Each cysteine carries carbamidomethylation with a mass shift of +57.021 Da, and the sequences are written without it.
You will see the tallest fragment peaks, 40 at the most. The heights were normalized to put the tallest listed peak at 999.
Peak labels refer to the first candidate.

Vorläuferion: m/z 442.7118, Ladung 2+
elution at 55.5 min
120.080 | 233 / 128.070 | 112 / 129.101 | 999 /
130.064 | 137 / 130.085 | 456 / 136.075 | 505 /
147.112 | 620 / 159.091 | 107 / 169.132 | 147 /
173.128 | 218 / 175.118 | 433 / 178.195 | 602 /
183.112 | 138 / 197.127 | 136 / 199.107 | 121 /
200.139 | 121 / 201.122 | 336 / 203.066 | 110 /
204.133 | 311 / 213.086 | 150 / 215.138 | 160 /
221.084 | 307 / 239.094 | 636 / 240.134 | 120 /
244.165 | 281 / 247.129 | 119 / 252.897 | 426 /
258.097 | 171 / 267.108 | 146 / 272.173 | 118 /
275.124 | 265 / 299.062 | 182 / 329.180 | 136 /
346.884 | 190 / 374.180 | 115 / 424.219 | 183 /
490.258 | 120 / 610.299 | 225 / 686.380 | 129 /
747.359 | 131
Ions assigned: 147.112 = y1, 204.133 = y2, 424.219 = y4, 610.299 = y5, 747.359 = y6, 374.180 = y6²⁺, 275.124 = b2, 129.101 = y1-H2O, 130.085 = y1-NH3, 247.129 = a2, 136.075 = imm Y, 159.091 = imm W
Candidates, best first: {"HHWGYGK": "high, 98%"}
Chemical formula: C42H53N13O9
Calculated mass: 883.4089 Da
Mass error: +0.1 ppm
Matched intensity: 40%
Cleavages seen: 5 of 6
Measured neutral mass: 883.409 Da
Specificity: one end was not made by the enzyme

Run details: Source species: Homo sapiens. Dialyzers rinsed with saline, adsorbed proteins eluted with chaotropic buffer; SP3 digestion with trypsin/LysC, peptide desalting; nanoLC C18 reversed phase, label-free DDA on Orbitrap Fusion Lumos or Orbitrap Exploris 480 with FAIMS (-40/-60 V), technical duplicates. Protease used: trypsin. Precursor fragmentation: HCD.